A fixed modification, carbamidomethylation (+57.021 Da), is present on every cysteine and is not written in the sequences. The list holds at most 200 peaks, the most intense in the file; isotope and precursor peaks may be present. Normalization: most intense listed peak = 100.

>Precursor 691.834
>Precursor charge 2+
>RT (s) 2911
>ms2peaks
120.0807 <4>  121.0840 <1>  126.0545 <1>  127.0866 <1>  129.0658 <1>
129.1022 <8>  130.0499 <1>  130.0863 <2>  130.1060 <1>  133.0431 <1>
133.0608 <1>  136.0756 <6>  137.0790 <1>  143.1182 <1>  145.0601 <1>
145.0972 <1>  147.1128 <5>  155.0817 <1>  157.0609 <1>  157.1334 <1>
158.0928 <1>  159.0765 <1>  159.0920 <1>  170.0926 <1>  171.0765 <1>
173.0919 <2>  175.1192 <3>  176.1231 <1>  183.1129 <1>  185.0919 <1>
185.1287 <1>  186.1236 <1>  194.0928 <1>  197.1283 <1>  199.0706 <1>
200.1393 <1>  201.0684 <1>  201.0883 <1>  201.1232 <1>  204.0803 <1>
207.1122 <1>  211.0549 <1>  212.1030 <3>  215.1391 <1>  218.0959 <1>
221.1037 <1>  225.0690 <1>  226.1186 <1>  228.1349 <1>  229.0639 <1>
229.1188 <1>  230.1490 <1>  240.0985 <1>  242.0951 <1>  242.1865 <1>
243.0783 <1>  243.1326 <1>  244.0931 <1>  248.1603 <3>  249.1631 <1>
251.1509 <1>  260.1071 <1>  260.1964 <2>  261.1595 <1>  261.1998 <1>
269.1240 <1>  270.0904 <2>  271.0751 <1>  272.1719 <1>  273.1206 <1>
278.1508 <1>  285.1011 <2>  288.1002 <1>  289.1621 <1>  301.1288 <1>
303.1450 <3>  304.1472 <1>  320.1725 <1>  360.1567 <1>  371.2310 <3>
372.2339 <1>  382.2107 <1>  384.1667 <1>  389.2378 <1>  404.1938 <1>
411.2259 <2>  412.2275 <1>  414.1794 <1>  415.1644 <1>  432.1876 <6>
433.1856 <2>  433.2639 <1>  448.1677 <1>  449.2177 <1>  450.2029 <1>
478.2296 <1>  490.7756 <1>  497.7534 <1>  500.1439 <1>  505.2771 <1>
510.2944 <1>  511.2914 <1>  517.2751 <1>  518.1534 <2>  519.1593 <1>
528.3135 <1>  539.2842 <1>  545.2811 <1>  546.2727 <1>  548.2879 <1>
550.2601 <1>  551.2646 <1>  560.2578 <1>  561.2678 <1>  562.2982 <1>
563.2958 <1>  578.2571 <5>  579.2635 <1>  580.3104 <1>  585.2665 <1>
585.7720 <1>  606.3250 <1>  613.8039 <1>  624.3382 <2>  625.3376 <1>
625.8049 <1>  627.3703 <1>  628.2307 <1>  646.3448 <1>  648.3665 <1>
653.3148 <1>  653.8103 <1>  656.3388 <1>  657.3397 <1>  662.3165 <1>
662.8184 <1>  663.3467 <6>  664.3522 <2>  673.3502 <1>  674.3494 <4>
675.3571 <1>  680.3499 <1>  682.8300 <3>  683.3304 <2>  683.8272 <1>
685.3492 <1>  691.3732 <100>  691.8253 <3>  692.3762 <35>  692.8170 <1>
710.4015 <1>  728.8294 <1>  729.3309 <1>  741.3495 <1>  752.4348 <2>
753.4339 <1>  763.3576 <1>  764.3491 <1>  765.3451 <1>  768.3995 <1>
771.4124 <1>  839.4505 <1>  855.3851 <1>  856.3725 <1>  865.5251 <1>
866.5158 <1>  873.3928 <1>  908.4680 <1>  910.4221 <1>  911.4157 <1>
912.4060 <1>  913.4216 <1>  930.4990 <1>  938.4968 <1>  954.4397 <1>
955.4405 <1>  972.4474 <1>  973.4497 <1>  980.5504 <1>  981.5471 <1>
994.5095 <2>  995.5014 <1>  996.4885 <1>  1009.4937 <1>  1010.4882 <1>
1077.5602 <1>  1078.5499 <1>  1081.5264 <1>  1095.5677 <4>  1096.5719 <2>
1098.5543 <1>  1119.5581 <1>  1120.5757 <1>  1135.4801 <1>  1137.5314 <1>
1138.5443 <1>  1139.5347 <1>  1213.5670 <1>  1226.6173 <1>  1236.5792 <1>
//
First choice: [+42.0106]-NMDDIKNVYTK
P(correct): 0.85
Formula: C59H95N15O21S | Calculated monoisotopic mass: 1381.6548 Da | Backbone bonds with an ion: 10 of 10 | Order not shown by the fragments: none
Annotated peaks: 147.1128: y_1 +K; 248.1603: y_2 +T; 411.2259: y_3 +Y; 510.2944: y_4 +V; 624.3382: y_5 +N; 752.4348: y_6 +K; 865.5251: y_7 +I; 433.2639: y_7(2+); 980.5504: y_8 +D; 490.7756: y_8(2+); 1095.5677: y_9 +D; 548.2879: y_9(2+); 1226.6173: y_10 +M; 613.8039: y_10(2+); 157.0609: b_1 +[+42.0106]-N; 288.1002: b_2 +M; 518.1534: b_4 +DD; 873.3928: b_7 +IKN; 972.4474: b_8 +V; 1236.5792: b_10 +YT; 129.1022: y_1-H2O; 130.0863: y_1-NH3; 230.1490: y_2-H2O; 606.3250: y_5-H2O; 1077.5602: y_9-H2O; 1078.5499: y_9-NH3; 539.2842: y_9-H2O(2+); 270.0904: b_2-H2O; 271.0751: b_2-NH3; 500.1439: b_4-H2O; 855.3851: b_7-H2O; 954.4397: b_8-H2O; 129.0658: a_1; 260.1071: a_2; 682.8300: parent-H2O(2+); 478.2296: int. NVYT; 505.2771: int. KNVY; 136.0756: Imm-Y; 130.1060: y_1-H2O M+1; 137.0790: Imm-Y M+1; 249.1631: y_2 M+1; 412.2275: y_3 M+1; 519.1593: b_4 M+1; 625.3376: y_5 M+1; 683.3304: parent-H2O(2+) M+1; 683.8272: parent-H2O(2+) M+2; 753.4339: y_6 M+1; 955.4405: b_8-H2O M+1; 973.4497: b_8 M+1; 981.5471: y_8 M+1; 1096.5719: y_9 M+1

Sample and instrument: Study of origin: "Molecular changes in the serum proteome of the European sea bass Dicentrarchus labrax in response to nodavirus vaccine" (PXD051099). This one is from Dicentrarchus labrax. Sample conditions: material: blood serum. Enzymatic digestion was performed using trypsin. The instrument used was Orbitrap Exploris 480.